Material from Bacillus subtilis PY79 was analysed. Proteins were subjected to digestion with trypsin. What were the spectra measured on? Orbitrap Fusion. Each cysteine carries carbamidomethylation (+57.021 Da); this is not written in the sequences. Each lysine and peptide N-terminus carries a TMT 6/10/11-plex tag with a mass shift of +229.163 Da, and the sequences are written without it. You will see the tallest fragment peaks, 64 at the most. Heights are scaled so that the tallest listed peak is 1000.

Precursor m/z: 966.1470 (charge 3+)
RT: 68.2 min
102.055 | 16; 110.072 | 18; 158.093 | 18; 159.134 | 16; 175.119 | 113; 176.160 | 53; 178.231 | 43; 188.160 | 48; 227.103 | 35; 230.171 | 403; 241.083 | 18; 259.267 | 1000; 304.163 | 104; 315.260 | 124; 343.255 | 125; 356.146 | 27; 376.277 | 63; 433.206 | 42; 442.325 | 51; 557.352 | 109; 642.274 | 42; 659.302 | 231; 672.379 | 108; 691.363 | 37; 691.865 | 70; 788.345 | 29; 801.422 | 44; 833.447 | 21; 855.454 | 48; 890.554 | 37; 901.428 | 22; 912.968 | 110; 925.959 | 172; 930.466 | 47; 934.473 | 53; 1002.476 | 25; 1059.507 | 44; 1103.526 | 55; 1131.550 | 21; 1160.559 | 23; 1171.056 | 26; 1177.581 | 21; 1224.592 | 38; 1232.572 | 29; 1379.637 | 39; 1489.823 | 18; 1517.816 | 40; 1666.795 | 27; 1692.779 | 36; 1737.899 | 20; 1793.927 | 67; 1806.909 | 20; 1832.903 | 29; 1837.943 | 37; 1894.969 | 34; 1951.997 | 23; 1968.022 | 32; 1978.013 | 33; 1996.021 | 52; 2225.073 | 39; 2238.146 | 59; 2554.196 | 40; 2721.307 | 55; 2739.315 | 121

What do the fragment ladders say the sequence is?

The precursor is at m/z 966.1470, its charge is 3+, and its neutral mass is 2895.419 Da.

Start at 19.018 (water plus a proton) and follow the y series from the C-terminus:
y1 175.119: +156.101 = R
y2 304.163: +129.044 = E
y3 433.206: +129.043 = E
y5 659.302: +226.096 = a gap that fits E + P (order open)
y6 788.345: +129.043 = E
y7 901.428: +113.083 = L/I
y8 1002.476: +101.048 = T
y9 1103.526: +101.050 = T
y10 1232.572: +129.046 = E
y11 1379.637: +147.065 = F
y13 1837.943: +458.306 = a gap that fits K(+229.16) + T (order open)
y? 2225.073: +387.130 = an unread stretch
y? 2554.196: +329.123 = an unread stretch
Final y -> MH+: 342.23 = L/I with the terminal +229.16

Series: b; read from: N-terminus; start: a proton (1.007):
b1 343.255: +342.248 = L/I with the terminal +229.16
b2 442.325: +99.070 = V
b3 557.352: +115.027 = D
b4 672.379: +115.027 = D
b5 801.422: +129.043 = E
b6 930.466: +129.044 = E
b7 1059.507: +129.041 = E
b8 1160.559: +101.052 = T
b9 1517.816: +357.257 = K(+229.16)
b11 1793.927: +276.111 = a gap that fits E + F (order open)
b12 1894.969: +101.042 = T
b13 1996.021: +101.052 = T
b15 2238.146: +242.125 = a gap that fits E + L/I (order open)

Putting the steps together: LVDDEEETKFETTLE(226.096 Da)EER. This is not a full sequence. L = Leu or Ile.

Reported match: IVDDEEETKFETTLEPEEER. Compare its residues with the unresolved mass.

Gap 226.096 -> PE (226.095)
Peptide mass: 2895.428 Da (calculated).

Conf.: 99%
Peak annotations:
tag ion 230.171
y5 659.302
b1 343.255
a1 315.260
y1 175.119
b3 557.352
b4 672.379
y2 304.163
b11 1793.927
b15 2238.146
y9 1103.526
b13 1996.021
b2 442.325
b6 930.466
b5 801.422
b7 1059.507
y5-17 642.274
y3 433.206
b9 1517.816
y19 2554.196
y11 1379.637
y16 2225.073
y13 1837.943
b12 1894.969
b13-18 1978.013
a13 1968.022
y6 788.345
y10 1232.572
int. EPE 356.146
y8 1002.476
b8 1160.559
y7 901.428
a9 1489.823
y1-17 158.093
imm. E 102.055